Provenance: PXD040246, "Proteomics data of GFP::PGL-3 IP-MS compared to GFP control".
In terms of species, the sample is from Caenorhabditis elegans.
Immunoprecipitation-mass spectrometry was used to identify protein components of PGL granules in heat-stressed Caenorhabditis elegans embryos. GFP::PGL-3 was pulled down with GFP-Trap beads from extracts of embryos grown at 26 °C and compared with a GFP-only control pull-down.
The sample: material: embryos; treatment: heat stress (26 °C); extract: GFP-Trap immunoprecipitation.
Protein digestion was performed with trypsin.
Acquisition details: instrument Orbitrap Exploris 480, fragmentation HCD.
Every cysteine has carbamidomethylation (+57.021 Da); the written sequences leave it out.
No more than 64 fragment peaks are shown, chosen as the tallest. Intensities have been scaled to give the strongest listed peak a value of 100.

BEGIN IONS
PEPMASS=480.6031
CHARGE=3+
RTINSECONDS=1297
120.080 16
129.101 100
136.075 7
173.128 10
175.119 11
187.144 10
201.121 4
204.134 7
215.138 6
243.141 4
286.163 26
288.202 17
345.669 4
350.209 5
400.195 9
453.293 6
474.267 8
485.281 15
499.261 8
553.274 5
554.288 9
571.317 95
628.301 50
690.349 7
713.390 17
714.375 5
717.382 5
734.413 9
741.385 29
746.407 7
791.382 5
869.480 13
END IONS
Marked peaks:
175.119  y1+
288.202  y2+
474.267  y4+
571.317  y5+
286.163  y5++
350.209  y6++
400.195  b3+
499.261  b4+
628.301  b5+
741.385  b6+
869.480  b7+
554.288  y5-NH3+
713.390  a6+
Best match: RQDVEIKPGELR [99%]
Modified residues: none | Calculated mass: 1438.7892 Da | Precursor error: -1.2 ppm | Bond coverage: 8 of 11 | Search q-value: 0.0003 | Protein match: Intron-binding protein aquarius (emb-4, Q9U1Q7) | Organism: Caenorhabditis elegans | Precursor neutral mass: 1438.787 Da